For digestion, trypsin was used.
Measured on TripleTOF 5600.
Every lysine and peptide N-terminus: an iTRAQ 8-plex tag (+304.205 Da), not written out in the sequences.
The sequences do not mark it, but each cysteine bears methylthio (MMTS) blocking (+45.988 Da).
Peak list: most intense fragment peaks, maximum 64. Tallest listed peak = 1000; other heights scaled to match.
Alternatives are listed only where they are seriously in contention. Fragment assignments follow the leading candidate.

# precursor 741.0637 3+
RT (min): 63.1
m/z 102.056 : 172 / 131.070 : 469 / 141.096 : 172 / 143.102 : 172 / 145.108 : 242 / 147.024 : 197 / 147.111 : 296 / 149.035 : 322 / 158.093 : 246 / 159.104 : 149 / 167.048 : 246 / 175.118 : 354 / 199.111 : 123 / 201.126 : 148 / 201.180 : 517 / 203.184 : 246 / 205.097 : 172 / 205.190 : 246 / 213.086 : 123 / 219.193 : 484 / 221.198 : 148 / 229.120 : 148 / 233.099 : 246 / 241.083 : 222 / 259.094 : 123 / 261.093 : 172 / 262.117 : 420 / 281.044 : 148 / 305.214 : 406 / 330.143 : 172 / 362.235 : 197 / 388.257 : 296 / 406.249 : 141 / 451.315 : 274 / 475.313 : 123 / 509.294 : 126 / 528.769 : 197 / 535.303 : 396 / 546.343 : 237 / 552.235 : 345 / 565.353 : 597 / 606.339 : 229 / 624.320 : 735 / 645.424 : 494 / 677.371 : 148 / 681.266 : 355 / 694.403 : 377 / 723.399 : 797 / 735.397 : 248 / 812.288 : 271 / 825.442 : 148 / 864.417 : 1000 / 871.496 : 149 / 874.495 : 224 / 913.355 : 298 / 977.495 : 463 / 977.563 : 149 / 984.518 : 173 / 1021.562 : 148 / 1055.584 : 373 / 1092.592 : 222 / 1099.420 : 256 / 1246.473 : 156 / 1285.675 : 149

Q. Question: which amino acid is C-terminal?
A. The residue is lysine (K).

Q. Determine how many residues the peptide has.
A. Peptide length = 14 residues.

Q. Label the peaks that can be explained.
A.
451.315,y1
565.353,y2
694.403,y3
825.442,y4
362.235,b1
509.294,b2
624.320,b3
723.399,b4
984.518,b6
677.371,y3-NH3
735.397,p-NH3^3+
102.056,Imm-E
305.214,intact tag

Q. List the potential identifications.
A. GFDVFNALDLMENK
Est. probability: 99%

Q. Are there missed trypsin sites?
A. Zero.